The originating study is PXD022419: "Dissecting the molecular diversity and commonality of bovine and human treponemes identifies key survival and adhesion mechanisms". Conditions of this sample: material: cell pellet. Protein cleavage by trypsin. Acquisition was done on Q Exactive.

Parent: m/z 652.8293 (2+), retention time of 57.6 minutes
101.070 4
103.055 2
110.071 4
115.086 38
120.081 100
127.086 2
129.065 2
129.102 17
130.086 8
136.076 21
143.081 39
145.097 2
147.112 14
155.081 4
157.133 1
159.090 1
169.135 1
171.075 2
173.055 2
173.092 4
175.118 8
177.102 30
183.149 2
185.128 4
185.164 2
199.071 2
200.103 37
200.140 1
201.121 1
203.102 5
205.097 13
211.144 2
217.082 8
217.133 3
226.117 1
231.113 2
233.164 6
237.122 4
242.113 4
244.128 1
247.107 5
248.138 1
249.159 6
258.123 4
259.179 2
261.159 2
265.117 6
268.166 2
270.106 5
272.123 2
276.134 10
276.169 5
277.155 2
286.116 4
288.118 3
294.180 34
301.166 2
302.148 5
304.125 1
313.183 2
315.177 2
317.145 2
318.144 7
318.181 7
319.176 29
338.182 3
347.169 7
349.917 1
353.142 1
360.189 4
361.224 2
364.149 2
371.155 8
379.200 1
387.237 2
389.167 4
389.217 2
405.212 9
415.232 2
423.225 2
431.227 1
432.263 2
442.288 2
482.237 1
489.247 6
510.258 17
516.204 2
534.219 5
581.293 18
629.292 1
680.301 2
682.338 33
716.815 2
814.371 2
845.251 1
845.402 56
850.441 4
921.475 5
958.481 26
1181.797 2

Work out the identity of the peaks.
y1 (147.112); y2 (294.180); y3 (423.225); y4 (510.258); y5 (581.293); y6 (682.338); y7 (845.402); y8 (958.481); b2 (143.081); b3 (200.103); b4 (347.169); y1-H2O (129.102); y1-NH3 (130.086); y2-H2O (276.169); y2-NH3 (277.155); y3-H2O (405.212); a2 (115.086); a4 (319.176); internal AG-CO (101.070); internal AG (129.065); internal TA-CO (145.097); internal TA-H2O (155.081); internal TA (173.092); internal GF-CO (177.102); internal SE-H2O (199.071); internal GF (205.097); internal SE (217.082); internal FL-CO (233.164); internal YT-CO (237.122); internal YT-H2O (247.107); internal FL (261.159); internal YT (265.117); internal ASE-H2O (270.106); internal AGF (276.134); internal ASE (288.118); internal GFL (318.181); internal SEF (364.149); internal TASE (389.167); internal AGFL (389.217); immonium F (120.081); immonium Y (136.076)

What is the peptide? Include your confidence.
AAGFLYTASEFK
Posterior probability: 99%